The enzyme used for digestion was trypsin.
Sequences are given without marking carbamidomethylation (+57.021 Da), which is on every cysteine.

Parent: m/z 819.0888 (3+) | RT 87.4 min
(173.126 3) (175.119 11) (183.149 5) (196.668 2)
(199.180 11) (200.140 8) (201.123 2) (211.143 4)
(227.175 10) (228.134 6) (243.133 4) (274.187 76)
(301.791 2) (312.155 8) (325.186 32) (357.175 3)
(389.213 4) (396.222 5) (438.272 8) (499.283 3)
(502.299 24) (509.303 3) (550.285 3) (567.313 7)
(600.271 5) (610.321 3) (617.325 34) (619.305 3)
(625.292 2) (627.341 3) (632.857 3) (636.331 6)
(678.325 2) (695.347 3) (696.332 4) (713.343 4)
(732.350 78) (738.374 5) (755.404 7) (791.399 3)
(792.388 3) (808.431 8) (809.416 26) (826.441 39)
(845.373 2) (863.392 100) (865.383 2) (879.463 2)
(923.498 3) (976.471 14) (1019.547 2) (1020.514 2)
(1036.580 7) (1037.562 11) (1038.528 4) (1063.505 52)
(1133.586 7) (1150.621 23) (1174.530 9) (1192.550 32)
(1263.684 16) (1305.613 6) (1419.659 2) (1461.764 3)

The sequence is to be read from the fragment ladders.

The precursor is at m/z 819.0888, its charge is 3+, and its neutral mass is 2454.245 Da.

From a start of water plus a proton (19.018), the y ions read from the C-terminal end:
y1 175.119: +156.101 = R
y2 274.187: +99.068 = V
y3 389.213: +115.026 = D
y4 502.299: +113.086 = L/I
y5 617.325: +115.026 = D
y6 732.350: +115.025 = maybe D
y7 863.392: +131.042 = M
y8 976.471: +113.079 = L/I
y9 1063.505: +87.034 = S
y10 1192.550: +129.045 = E
Delta (MH+ - last y): 1262.70 = residues not identified by this step

b-ion series, N-terminus onward, starting at 1.007 (a proton):
b2 227.175: +226.168 = maybe L/I + L/I
b? 499.283: +272.108 = residues not identified by this step
b? 627.341: +128.058 = Q
b? 755.404: +128.063 = Q
b? 826.441: +71.037 = A
b? 923.498: +97.057 = P
b? 1036.580: +113.082 = L/I
b? 1150.621: +114.041 = N

b 1150.621 plus y 1192.550 differs from the neutral mass plus two protons by 113.09 = L/I

These steps get as far as [gap 226.168][gap 272.108]QQAPLNLESLM[gap 115.025]DLDVR, leaving the gaps open. Any L could be I.

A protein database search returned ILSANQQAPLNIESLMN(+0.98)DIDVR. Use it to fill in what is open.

Gap 226.168 -> IL (226.168)
Gap 272.108 -> SAN (272.112)
Gap 115.025 -> N(+0.98) (115.027)
Calculated mass 2454.242 Da; observed 2454.245 Da.

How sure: 0.99
Fragment annotation:
175.119,y1
274.187,y2
389.213,y3
502.299,y4
617.325,y5
732.350,y6
863.392,y7
976.471,y8
1063.505,y9
1192.550,y10
227.175,b2
499.283,b5
627.341,b6
755.404,b7
826.441,b8
923.498,b9
1036.580,b10
1150.621,b11
845.373,y7-H2O
1174.530,y10-H2O
610.321,b6-NH3
738.374,b7-NH3
808.431,b8-H2O
809.416,b8-NH3
1019.547,b10-NH3
1133.586,b11-NH3
1461.764,b14-H2O
199.180,a2
173.126,int. LS-CO
183.149,int. PL-CO
200.140,int. LN-CO
201.123,int. LS
211.143,int. PL
228.134,int. LN
243.133,int. IE
325.186,int. PLN
357.175,int. NIE
396.222,int. APLN
438.272,int. PLNI
567.313,int. PLNIE